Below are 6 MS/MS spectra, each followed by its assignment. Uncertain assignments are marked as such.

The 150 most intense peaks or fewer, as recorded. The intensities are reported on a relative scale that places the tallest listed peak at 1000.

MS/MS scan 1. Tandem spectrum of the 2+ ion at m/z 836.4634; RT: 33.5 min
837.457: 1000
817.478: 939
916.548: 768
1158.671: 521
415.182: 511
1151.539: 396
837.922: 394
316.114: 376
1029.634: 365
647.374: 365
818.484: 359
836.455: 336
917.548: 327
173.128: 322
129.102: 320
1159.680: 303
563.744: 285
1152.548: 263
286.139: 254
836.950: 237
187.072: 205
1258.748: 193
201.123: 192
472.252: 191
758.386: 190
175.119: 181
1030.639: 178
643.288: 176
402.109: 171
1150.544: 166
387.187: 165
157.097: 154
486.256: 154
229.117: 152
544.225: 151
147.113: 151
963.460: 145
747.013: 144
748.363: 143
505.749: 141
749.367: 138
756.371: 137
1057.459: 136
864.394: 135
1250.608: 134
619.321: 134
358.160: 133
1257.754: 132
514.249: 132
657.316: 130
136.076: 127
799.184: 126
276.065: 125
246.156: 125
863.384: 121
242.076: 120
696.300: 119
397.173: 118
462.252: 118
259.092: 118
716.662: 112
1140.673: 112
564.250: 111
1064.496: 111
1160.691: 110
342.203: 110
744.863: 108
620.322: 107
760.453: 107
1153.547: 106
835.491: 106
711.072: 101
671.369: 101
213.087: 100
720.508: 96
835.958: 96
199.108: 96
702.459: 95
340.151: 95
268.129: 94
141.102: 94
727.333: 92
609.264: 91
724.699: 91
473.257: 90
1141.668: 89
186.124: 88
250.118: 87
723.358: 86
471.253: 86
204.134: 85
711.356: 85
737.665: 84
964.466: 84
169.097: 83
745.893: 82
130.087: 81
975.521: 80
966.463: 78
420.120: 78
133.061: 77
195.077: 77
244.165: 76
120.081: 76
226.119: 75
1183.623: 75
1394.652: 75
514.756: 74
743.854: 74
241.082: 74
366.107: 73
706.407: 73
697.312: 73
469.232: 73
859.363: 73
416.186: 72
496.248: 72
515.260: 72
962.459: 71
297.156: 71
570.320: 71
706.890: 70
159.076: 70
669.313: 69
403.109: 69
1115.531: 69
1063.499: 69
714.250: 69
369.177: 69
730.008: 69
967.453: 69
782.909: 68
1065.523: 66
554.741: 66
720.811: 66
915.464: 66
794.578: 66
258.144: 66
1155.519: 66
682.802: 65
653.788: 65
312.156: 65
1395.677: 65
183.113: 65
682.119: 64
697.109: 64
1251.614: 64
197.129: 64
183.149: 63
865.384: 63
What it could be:
1. VGEEVEIVGIK[Carbamidomethyl]DTVK (confidence 70%)
Measured neutral mass: 1670.912 Da
Fragment annotation: y1 at 147.11; y4 at 462.25; y5 at 647.37; y6 at 760.45; y7 at 817.48; y8 at 916.55; y9 at 1029.63; y10 at 1158.67; y11 at 1257.75; b2 at 157.10; b3 at 286.14; b4 at 415.18; b5 at 514.25; b6 at 643.29; b7 at 756.37; y1-NH3 at 130.09; y10-H2O at 1140.67; b3-H2O at 268.13; b4-H2O at 397.17; b5-H2O at 496.25; a2 at 129.10; a3 at 258.14; a4 at 387.19; a5 at 486.26; parent++ at 836.46; int. GEE at 316.11; int. EEV-H2O at 340.15; int. VEI at 342.20; int. EEV at 358.16; int. GIK[Carbamidomethyl]D at 471.25; b4 13C at 416.19; y7 13C at 818.48; parent++ 13C at 836.95; y8 13C at 917.55; y9 13C at 1030.64; y10-H2O 13C at 1141.67; y10 13C at 1159.68; y10 13C2 at 1160.69; y11 13C at 1258.75

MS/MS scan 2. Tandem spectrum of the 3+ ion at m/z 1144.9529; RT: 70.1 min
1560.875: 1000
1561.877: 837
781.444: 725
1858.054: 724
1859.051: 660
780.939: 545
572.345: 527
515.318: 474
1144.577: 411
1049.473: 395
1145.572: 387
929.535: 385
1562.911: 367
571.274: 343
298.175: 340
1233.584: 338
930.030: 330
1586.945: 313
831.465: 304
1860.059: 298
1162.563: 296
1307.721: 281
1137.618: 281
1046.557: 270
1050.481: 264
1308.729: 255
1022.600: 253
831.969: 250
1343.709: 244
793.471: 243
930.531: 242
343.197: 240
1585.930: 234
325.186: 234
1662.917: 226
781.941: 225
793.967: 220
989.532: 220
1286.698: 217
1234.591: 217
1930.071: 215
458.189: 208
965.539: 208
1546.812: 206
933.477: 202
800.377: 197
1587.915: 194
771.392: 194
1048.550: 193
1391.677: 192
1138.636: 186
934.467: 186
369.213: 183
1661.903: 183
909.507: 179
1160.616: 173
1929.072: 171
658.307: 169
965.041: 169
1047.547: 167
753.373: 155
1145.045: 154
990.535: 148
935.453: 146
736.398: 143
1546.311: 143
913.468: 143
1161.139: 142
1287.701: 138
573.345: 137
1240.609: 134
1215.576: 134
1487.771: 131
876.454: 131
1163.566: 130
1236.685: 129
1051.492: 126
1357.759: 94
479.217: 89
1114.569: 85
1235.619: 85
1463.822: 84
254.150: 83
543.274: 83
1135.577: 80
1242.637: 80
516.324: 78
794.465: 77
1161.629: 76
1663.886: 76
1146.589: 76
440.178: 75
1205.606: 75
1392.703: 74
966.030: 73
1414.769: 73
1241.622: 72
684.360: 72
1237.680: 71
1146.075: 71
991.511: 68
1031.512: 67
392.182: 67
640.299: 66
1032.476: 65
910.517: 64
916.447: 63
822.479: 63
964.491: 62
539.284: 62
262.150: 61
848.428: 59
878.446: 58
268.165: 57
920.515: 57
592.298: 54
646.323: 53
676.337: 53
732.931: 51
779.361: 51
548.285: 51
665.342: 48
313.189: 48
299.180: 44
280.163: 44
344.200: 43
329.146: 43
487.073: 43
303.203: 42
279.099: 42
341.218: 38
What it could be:
1. TQLPSGSELSLYDIAPVTPGVAVDLSH[Carbamidomethyl]IPTAVK (confidence 55%)
2. TQLPSGSELSLYDIAPVTPGVAVDLSHIPTAVK[Carbamidomethyl] (confidence 15%)
The doubt is over which residue is modified.
Measured neutral mass: 3431.837 Da
Fragment annotation for the leading candidate: y5 at 515.32; y7 at 822.48; y8 at 909.51; y9 at 1022.60; y10 at 1137.62; y11 at 1236.69; y12 at 1307.72; y14 at 1463.82; y15 at 1560.88; y15++ at 780.94; y16 at 1661.90; y16++ at 831.47; y18 at 1858.05; y18++ at 929.54; y19 at 1929.07; y19++ at 965.04; y22++ at 1160.62; b3 at 343.20; b8 at 800.38; b9 at 913.47; b13 at 1391.68; y18-H2O++ at 920.52; b3-H2O at 325.19; int. PGV at 254.15; int. APV at 268.17; int. LPS-H2O at 280.16; int. LPS at 298.18; int. PSGS at 329.15; int. APVT at 369.21; int. LYD at 392.18; int. PSGSE at 458.19; int. PGVAVD at 539.28; int. PSGSEL at 571.27; int. LPS 13C at 299.18; b3 13C at 344.20; y5 13C at 516.32; y15++ 13C at 781.44; y15++ 13C2 at 781.94; y16++ 13C at 831.97; y8 13C at 910.52; y18++ 13C at 930.03; y18++ 13C2 at 930.53; y19++ 13C at 965.54; y11 13C at 1237.68; y12 13C at 1308.73; y15 13C at 1561.88; y16 13C at 1662.92; y18 13C at 1859.05; y18 13C2 at 1860.06; y19 13C at 1930.07

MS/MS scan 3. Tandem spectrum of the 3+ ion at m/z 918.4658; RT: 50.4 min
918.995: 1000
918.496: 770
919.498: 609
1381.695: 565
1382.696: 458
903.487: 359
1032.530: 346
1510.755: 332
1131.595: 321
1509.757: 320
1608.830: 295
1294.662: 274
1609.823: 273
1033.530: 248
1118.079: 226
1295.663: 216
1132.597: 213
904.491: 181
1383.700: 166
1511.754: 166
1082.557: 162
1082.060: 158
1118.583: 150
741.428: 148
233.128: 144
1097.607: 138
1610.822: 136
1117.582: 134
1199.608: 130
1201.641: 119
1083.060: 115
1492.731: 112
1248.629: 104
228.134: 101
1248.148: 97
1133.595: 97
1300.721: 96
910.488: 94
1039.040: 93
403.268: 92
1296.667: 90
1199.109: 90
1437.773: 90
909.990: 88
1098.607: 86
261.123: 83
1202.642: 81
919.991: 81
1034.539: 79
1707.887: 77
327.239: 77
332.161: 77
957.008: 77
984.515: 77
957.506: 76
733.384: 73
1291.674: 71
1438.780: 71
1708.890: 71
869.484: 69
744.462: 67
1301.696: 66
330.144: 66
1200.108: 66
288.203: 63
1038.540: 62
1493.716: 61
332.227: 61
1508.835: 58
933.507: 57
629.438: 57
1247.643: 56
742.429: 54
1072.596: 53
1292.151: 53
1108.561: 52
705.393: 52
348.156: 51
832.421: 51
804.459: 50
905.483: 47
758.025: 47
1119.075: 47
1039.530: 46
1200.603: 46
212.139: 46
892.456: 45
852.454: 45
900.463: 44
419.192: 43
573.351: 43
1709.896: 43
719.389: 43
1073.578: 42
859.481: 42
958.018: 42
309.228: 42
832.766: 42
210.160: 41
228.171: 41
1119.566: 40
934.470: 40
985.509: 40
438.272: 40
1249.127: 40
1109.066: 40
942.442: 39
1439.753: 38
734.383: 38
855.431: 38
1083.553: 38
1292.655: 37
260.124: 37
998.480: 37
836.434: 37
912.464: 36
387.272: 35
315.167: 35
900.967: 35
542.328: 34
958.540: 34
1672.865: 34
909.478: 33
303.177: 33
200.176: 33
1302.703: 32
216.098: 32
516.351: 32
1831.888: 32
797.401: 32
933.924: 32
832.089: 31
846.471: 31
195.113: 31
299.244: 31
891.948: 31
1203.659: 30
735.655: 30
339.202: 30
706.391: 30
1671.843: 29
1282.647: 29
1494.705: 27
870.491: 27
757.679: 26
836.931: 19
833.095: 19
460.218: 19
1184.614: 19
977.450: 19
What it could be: none found
Measured neutral mass: 2752.376 Da

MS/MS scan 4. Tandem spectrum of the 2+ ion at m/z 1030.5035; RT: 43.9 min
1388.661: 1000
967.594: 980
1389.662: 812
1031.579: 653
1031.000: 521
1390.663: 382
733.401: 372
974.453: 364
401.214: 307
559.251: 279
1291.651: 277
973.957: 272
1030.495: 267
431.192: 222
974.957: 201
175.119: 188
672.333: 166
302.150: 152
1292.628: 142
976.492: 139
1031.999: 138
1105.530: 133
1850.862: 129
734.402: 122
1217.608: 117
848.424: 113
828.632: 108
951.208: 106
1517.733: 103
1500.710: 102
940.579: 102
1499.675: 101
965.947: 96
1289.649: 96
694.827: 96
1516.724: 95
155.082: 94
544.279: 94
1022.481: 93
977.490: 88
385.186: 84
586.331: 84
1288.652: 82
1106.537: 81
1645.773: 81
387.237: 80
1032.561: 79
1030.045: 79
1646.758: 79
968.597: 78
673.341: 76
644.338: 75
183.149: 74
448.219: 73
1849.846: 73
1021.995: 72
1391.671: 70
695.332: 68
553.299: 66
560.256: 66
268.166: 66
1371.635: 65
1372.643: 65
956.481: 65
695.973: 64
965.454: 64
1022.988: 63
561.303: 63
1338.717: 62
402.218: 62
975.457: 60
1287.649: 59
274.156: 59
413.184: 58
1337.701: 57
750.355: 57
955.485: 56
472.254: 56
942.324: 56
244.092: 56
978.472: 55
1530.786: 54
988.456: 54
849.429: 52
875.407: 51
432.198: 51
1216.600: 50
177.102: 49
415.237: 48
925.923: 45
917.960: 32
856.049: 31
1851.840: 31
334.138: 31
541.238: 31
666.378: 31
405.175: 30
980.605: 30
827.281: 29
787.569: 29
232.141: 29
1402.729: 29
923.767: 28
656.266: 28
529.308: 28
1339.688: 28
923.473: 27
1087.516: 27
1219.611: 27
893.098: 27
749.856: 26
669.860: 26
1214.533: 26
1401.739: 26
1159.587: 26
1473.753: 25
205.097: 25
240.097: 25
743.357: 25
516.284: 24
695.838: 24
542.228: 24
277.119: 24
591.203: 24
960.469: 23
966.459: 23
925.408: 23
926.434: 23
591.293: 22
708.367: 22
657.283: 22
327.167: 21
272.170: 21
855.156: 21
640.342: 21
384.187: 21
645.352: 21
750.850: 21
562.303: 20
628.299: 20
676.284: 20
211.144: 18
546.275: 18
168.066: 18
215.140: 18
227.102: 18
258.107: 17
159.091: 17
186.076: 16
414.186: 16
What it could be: unidentified
Measured neutral mass: 2058.992 Da

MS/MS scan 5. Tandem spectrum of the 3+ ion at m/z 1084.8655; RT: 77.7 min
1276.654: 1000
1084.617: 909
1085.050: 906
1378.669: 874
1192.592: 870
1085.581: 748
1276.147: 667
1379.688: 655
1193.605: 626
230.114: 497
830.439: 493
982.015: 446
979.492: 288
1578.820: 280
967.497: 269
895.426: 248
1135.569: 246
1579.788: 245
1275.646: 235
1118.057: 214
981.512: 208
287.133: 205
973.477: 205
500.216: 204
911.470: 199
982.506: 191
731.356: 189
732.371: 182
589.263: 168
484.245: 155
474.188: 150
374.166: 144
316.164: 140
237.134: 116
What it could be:
1. [Carbamidomethyl]-TAGSSGANPFAC[Carbamidomethyl]IAAGIASLWGPAHGGANEAALK (confidence 40%)
Measured neutral mass: 3251.575 Da
Fragment annotation: y9 at 830.44; y10 at 967.50; y10++ at 484.25; y12 at 1135.57; y13 at 1192.59; y14 at 1378.67; y16 at 1578.82; y21++ at 981.51; y23++ at 1118.06; y26++ at 1275.65; b2 at 230.11; b3 at 287.13; b4 at 374.17; b7 at 589.26; b6-H2O at 500.22; int. PFA at 316.16; y21++ 13C at 982.02; y13 13C at 1193.61; y26++ 13C at 1276.15; y26++ 13C2 at 1276.65

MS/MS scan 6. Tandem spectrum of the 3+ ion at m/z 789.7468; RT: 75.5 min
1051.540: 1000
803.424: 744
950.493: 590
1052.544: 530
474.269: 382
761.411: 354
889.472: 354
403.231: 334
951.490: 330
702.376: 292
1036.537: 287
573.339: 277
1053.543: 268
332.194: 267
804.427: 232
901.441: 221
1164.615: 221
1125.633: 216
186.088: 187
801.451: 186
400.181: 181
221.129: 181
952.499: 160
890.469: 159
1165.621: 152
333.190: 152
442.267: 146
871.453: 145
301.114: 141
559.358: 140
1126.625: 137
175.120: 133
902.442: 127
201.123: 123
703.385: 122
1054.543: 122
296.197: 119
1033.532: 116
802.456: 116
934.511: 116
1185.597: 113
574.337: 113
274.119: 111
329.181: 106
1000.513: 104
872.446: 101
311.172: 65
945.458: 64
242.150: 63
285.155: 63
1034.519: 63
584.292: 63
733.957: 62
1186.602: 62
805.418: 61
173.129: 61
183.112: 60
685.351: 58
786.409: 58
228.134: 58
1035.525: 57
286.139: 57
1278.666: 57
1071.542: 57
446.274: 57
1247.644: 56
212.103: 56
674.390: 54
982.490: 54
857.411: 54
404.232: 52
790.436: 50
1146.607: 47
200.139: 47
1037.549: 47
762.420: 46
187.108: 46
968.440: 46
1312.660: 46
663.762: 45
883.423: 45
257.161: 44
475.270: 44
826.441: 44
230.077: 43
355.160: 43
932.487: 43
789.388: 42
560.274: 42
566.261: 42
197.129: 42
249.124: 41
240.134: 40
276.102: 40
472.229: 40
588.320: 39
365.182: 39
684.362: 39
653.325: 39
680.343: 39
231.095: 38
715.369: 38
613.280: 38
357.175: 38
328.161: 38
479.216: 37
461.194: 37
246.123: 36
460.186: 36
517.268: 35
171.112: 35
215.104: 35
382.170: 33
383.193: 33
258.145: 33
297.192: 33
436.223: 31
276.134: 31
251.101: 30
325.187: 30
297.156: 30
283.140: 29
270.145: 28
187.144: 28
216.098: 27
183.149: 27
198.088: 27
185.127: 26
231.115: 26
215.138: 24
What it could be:
1. LSLQSWSDVANLTFTEVAAGQK isolated at M+2 (confidence 99%)
Monoisotopic mass: 2364.1961 Da
Backbone bonds with an ion: 13 of 21
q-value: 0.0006
Measured neutral mass: 2366.219 Da (M+2 peak)
Order taken from the database: L1-S2, L3-Q4, S5-W6, S7-A10, G20-K22
Fragment annotation: y3 at 332.19; y4 at 403.23; y5 at 474.27; y6 at 573.34; y7 at 702.38; y8 at 803.42; y9 at 950.49; y10 at 1051.54; y11 at 1164.62; y12 at 1278.67; b2 at 201.12; b4 at 442.27; b6 at 715.37; y2-H2O at 257.16; y2-NH3 at 258.15; y7-H2O at 684.36; y7-NH3 at 685.35; y8-NH3 at 786.41; y9-H2O at 932.49; y10-H2O at 1033.53; y10-NH3 at 1034.52; y10-H2O++ at 517.27; y11-H2O at 1146.61; b2-H2O at 183.11; b3-H2O at 296.20; a2 at 173.13; int. VA at 171.11; int. AN at 186.09; int. DV-CO at 187.11; int. LT-CO at 187.14; int. LT-H2O at 197.13; int. QS-H2O at 198.09; int. NL-CO at 200.14; int. DV at 215.10; int. LT at 215.14; int. QS at 216.10; int. TF-CO at 221.13; int. NL at 228.13; int. TE at 231.10; int. TF-H2O at 231.12; int. LQ at 242.15; int. SW-CO at 246.12; int. TF at 249.12; int. SW at 274.12; int. VAN at 285.16; int. DVA at 286.14; int. SLQ-H2O at 311.17; int. AAGQ at 328.16; int. SLQ at 329.18; int. DVAN at 400.18; int. TFTE at 479.22; y4 13C at 404.23; y5 13C at 475.27; y7 13C at 703.39; y8 13C at 804.43; y9 13C at 951.49; y9 13C2 at 952.50; y10-NH3 13C at 1035.53; y10-NH3 13C2 at 1036.54; y10-NH3 13C3 at 1037.55; y10 13C at 1052.54; y10 13C2 at 1053.54; y10 13C3 at 1054.54; y11 13C at 1165.62

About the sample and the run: The peptides come from proteins digested with trypsin. Measured on Q Exactive HF (HCD).